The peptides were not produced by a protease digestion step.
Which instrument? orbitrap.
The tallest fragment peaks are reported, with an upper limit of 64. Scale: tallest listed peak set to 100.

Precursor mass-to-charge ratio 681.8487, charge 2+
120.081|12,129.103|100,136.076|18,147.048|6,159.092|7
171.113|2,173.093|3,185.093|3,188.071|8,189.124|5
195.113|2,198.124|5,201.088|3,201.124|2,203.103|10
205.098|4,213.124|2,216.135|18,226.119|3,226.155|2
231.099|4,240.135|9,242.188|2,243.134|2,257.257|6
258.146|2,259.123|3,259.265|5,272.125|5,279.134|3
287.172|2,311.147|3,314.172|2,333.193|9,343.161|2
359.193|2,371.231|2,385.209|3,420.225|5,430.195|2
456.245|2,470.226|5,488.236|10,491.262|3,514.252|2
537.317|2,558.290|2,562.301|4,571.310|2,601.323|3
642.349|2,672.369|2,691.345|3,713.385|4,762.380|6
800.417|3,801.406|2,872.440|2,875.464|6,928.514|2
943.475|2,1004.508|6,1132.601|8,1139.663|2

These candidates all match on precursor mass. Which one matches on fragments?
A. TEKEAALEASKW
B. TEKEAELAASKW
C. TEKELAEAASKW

Option: C; peptide: TEKELAEAASKW.

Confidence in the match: 99%
Matched peaks:
m/z 205.098: y1
m/z 333.193: y2
m/z 420.225: y3
m/z 491.262: y4
m/z 562.301: y5
m/z 691.345: y6
m/z 762.380: y7
m/z 875.464: y8
m/z 1004.508: y9
m/z 1132.601: y10
m/z 231.099: b2
m/z 359.193: b3
m/z 488.236: b4
m/z 601.323: b5
m/z 801.406: b7
m/z 872.440: b8
m/z 943.475: b9
m/z 558.290: y10-NH3(2+)
m/z 470.226: b4-H2O
m/z 203.103: a2
m/z 272.125: internal AEA
m/z 287.172: internal ASK
m/z 314.172: internal ELA
m/z 343.161: internal AEAA
m/z 371.231: internal KEL
m/z 385.209: internal LAEA
m/z 159.092: W immonium